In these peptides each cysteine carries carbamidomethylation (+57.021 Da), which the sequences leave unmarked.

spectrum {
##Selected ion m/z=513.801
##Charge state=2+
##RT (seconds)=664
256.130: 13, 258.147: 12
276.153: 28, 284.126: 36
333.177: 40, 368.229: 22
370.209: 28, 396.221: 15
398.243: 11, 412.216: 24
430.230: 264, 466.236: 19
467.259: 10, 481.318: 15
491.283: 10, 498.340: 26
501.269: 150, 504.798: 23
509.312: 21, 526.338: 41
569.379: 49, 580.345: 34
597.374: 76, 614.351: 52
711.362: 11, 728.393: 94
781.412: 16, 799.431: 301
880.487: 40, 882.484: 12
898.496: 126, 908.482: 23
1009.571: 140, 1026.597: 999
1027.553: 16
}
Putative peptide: KVANIAPGEK (almost certain, 99%)
Mods: none
Theoretical neutral mass: 1025.5869 Da
Share of listed intensity explained: 90%
Source protein: Probable periplasmic serine endoprotease DegP-like (htrA, P0C114)
Location: 374-383
Species: Brucella abortus
Precursor neutral mass: 1025.587 Da
Stretches of unproven order: none
Marked peaks:
1026.60 p
799.43 y8
430.23 y4
501.27 y5
898.50 y9
728.39 y7
597.37 b6
614.35 y6
569.38 a6
526.34 b5
333.18 y3
880.49 b9
284.13 internal PGE
580.35 b6-17
370.21 internal ANIA
276.15 y2
498.34 a5
412.22 y4-18
504.80 p-18(2+)
509.31 b5-17
781.41 y8-18
396.22 b4-17
258.15 y2-18
711.36 y7-17
398.24 internal VANI

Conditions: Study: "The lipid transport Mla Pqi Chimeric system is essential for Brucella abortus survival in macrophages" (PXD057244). The sample comes from Brucella abortus. Recorded for this sample: material: cell lysate; extract: Strep-tag affinity pull-down of MpcA (MagStrep XT beads). The digestion used trypsin. Data were collected on timsTOF Pro.